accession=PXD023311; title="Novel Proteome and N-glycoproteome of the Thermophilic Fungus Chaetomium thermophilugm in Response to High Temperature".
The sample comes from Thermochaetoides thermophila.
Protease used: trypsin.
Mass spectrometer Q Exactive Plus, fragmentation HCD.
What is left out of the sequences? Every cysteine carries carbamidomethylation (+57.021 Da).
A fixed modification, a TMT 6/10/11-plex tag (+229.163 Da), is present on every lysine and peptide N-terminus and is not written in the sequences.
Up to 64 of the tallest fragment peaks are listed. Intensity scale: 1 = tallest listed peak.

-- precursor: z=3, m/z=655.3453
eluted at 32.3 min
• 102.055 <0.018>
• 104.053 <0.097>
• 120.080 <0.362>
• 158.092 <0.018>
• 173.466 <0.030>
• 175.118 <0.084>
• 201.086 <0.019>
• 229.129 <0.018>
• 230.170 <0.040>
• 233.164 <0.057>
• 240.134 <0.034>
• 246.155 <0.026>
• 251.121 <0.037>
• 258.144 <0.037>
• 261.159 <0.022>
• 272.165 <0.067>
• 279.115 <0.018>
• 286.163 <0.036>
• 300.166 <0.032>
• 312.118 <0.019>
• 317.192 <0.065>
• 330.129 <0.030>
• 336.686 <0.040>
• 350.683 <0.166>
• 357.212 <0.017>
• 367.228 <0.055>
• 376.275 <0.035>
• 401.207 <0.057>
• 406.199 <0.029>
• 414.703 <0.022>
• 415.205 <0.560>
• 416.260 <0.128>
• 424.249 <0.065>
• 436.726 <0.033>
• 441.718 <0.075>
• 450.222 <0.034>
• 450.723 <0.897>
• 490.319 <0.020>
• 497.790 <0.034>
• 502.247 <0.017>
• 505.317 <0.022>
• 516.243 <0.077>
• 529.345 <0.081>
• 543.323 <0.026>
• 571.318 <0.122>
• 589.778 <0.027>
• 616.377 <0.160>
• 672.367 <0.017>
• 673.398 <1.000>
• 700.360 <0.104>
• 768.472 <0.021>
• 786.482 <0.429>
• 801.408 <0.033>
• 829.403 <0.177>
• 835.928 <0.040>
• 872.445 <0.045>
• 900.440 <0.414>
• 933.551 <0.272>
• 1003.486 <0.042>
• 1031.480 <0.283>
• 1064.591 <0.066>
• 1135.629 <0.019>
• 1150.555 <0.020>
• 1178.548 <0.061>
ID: HGFEEAMFLGSLVAAR, very high, 99%
Molecular formula: C86[13C]4H139N22[15N]O24S
Precursor error: -2.4 ppm
Explained intensity: 94%
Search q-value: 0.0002
Source protein: Putative chromatin structure remodeling complex protein (CTHT_0037900, G0S882)
Location: 669-684
Organism: Chaetomium thermophilum
Neutral mass: 1963.014 Da
Peaks accounted for:
• 102.055 <0.018> imm(E)
• 104.053 <0.097> imm(M)
• 120.080 <0.362> imm(F)
• 158.092 <0.018> y1-NH3+
• 173.466 <0.030> ?
• 175.118 <0.084> y1+
• 201.086 <0.019> int(EA)
• 229.129 <0.018> y2-NH3+
• 230.170 <0.040> tag ion
• 233.164 <0.057> int(FL-CO)
• 240.134 <0.034> int(LGS-H2O)
• 246.155 <0.026> y2+
• 251.121 <0.037> int(MF-CO)
• 258.144 <0.037> int(LGS)
• 261.159 <0.022> int(FL)
• 272.165 <0.067> ?
• 279.115 <0.018> int(MF)
• 286.163 <0.036> b3++
• 300.166 <0.032> y3-NH3+
• 312.118 <0.019> int(EEA-H2O)
• 317.192 <0.065> y3+
• 330.129 <0.030> int(EEA)
• 336.686 <0.040> ?
• 350.683 <0.166> b4++
• 357.212 <0.017> int(GSLV)
• 367.228 <0.055> b1+
• 376.275 <0.035> ?
• 401.207 <0.057> ?
• 406.199 <0.029> b5-H2O++
• 414.703 <0.022> ?
• 415.205 <0.560> b5++
• 416.260 <0.128> y4+
• 424.249 <0.065> b2+
• 436.726 <0.033> ?
• 441.718 <0.075> b6-H2O++
• 450.222 <0.034> ?
• 450.723 <0.897> b6++
• 490.319 <0.020> ?
• 497.790 <0.034> ?
• 502.247 <0.017> ?
• 505.317 <0.022> ?
• 516.243 <0.077> b7++
• 529.345 <0.081> y5+
• 543.323 <0.026> a3+
• 571.318 <0.122> b3+
• 589.778 <0.027> b8++
• 616.377 <0.160> y6+
• 672.367 <0.017> a4+
• 673.398 <1.000> y7+
• 700.360 <0.104> b4+
• 768.472 <0.021> y8-H2O+
• 786.482 <0.429> y8+
• 801.408 <0.033> a5+
• 829.403 <0.177> b5+
• 835.928 <0.040> ?
• 872.445 <0.045> a6+
• 900.440 <0.414> b6+
• 933.551 <0.272> y9+
• 1003.486 <0.042> a7+
• 1031.480 <0.283> b7+
• 1064.591 <0.066> y10+
• 1135.629 <0.019> y11+
• 1150.555 <0.020> a8+
• 1178.548 <0.061> b8+